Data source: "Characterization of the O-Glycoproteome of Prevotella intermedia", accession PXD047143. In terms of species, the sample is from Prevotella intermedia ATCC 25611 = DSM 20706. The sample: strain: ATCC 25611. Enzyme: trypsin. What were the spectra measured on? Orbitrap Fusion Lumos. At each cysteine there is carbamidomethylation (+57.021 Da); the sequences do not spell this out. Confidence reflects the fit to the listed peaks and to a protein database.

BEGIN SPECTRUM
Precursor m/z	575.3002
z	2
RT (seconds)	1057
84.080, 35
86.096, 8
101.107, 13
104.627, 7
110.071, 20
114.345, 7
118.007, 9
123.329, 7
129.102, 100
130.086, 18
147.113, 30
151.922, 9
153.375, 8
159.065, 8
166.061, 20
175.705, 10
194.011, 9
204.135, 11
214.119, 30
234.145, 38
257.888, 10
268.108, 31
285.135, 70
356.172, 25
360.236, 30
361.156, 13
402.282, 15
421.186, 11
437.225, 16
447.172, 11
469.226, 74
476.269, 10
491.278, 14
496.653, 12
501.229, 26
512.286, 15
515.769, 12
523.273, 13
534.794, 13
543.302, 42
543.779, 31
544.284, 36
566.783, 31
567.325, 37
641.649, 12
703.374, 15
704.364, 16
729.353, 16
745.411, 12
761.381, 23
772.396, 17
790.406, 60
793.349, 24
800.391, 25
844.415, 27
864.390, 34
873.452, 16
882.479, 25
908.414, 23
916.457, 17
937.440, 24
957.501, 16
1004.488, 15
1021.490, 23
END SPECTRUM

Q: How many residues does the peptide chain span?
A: It contains 10 residues.

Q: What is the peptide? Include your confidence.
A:
  KLM[Oxidation]GINNESK - very strong

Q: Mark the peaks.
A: 84.080 = imm K-NH3, 86.096 = imm L/I, 101.107 = a(1), 129.102 = y(1)-H2O, 130.086 = y(1)-NH3, 147.113 = y(1), 234.145 = y(2), 543.302 = prec-CH4SO 2+, 566.783 = prec-NH3 2+, 704.364 = y(6), 761.381 = y(7), 844.415 = y(8)-CH4SO, 908.414 = y(8), 916.457 = b(8), 957.501 = y(9)-CH4SO, 1004.488 = y(9)-NH3, 1021.490 = y(9)
Another precursor seems to contribute: GGVM[Oxidation]SEVDGRK/2 at m/z 575.78, with 214.119 = b(3), 360.236 = y(3), 361.156 = b(4), 703.374 = y(6), 790.406 = y(7), 937.440 = y(8)